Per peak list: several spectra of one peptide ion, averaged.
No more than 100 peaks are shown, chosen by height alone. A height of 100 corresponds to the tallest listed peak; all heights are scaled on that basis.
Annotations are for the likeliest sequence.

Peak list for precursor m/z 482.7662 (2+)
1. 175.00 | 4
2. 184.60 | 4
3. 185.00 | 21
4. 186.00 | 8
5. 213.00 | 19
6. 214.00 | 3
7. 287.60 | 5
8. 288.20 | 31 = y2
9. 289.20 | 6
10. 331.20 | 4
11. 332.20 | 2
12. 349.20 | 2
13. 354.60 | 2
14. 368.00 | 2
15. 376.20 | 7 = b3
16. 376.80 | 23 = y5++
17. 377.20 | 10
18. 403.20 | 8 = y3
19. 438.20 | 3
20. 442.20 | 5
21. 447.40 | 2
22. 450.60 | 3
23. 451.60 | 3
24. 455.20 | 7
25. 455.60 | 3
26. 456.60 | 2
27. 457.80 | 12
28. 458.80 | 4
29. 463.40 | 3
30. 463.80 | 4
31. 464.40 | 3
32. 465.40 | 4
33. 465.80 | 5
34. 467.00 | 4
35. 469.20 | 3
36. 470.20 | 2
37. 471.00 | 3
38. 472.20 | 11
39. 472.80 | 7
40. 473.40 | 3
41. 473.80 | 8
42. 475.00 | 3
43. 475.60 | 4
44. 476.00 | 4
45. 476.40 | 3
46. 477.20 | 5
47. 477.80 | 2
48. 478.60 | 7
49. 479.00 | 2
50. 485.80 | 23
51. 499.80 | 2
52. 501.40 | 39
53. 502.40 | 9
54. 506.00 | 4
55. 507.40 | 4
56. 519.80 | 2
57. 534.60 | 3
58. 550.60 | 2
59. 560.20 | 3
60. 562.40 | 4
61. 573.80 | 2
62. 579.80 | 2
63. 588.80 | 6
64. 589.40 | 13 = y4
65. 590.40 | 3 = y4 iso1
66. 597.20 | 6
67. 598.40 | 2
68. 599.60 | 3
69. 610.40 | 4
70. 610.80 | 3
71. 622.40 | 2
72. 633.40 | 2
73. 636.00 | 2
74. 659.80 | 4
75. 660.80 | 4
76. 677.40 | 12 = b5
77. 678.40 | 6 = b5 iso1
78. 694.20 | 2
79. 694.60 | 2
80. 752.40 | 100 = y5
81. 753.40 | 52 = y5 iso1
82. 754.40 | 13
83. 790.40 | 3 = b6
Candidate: LVYWDIR
Reliability: 0.95
Cleavages seen: 5 of 6
Stretches of unproven order: L1-V2

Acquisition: The sample material stems from Danio rerio. Spectra were acquired by CID fragmentation. Fragment tolerance: 0.5 m/z.